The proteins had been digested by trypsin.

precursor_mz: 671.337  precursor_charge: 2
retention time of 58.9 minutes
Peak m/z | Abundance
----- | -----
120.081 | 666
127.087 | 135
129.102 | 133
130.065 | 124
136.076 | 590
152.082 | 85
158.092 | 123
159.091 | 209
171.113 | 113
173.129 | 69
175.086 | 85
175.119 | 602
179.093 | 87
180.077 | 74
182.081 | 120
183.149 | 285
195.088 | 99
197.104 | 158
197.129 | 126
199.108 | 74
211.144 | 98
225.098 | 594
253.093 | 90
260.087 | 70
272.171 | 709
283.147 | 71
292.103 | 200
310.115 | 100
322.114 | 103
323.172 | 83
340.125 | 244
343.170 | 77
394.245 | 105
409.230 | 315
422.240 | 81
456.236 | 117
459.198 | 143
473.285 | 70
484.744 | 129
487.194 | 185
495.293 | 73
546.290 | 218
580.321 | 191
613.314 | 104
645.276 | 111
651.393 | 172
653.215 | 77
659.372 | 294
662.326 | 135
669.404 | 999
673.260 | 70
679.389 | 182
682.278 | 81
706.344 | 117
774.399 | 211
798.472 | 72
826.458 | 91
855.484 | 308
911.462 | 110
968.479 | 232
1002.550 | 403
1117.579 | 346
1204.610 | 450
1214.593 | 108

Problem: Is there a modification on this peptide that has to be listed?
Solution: Modifications to report: none.

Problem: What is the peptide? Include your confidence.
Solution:
1) HSDFWPVINAR (99%)

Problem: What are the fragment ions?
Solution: {"imm(F)": 120.081, "y1-NH3": 158.092, "imm(W)": 159.091, "y1": 175.119, "a2": 197.104, "int(PV)": 197.129, "b2": 225.098, "b3-H2O": 322.114, "b3": 340.125, "y3-NH3": 343.170, "a4": 459.198, "y4": 473.285, "b4": 487.194, "int(PVINA)": 495.293, "precursor-H2O^2": 662.326, "y6": 669.404, "y7": 855.484, "y8": 1002.550, "y9": 1117.579, "y10": 1204.610}

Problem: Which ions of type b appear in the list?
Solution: b2, b3 and b4.

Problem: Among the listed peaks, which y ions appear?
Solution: y1, y4, y6, y7, y8, y9 and y10.